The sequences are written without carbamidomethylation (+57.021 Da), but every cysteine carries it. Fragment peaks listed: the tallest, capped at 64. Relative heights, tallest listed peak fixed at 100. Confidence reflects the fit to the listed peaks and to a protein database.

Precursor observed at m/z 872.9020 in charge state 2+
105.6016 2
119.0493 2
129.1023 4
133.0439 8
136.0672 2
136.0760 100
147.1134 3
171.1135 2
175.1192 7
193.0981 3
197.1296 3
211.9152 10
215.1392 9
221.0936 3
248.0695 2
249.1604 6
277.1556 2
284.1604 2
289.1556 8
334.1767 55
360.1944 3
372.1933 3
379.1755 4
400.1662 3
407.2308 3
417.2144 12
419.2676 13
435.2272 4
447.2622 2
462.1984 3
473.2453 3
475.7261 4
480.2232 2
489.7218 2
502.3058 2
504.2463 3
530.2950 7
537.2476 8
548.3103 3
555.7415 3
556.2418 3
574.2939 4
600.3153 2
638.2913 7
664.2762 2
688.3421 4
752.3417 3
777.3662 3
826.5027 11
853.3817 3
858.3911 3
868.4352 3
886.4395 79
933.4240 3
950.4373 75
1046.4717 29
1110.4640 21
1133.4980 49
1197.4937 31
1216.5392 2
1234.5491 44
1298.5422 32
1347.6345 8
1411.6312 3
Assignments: 175.1192: y1; 379.1755: y3; 480.2232: y4; 537.2476: y5; 638.2913: y6; 752.3417: y7; 853.3817: y8; 950.4373: y9; 475.7261: y9++; 1110.4640: y10; 555.7415: y10++; 1197.4937: y11; 1298.5422: y12; 1411.6312: y13; 171.1135: b2; 334.1767: b3; 447.2622: b4; 548.3103: b5; 473.2453: y5-CH4SO; 574.2939: y6-CH4SO; 688.3421: y7-CH4SO; 886.4395: y9-CH4SO; 933.4240: y9-NH3; 1046.4717: y10-CH4SO; 1133.4980: y11-CH4SO; 1234.5491: y12-CH4SO; 1347.6345: y13-CH4SO; 530.2950: b5-H2O; 777.3662: b7-H2O; 419.2676: a4; 193.0981: internal GY-CO; 197.1296: internal LT-H2O; 215.1392: internal LT; 221.0936: internal GY; 248.0695: internal SC; 249.1604: internal YL-CO; 277.1556: internal YL; 435.2272: internal GYLT; 133.0439: immonium C(cam); 136.0760: immonium Y; 556.2418: y10++ isotope
Leading candidate: LGYLTSCPTNTGTGM(+15.99)R, probability 99%
Mods: oxidation on M15
Calculated mass: 1743.7920 Da
Share of listed intensity explained: 88%
Cleavages seen: 13 of 15
From protein: Protein-arginine kinase (mcsB, Q18CB0)
Protein's organism: Clostridioides difficile
Residues whose order the peaks leave open: L1-G2, G14-M15

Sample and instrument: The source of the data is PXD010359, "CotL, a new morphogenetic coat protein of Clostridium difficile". The biological material was derived from Clostridioides difficile 630. Sample details: strain: 630; material: spores; extract: total spore proteins, urea 8 M. The protease used was trypsin. Measured on Q Exactive HF (HCD).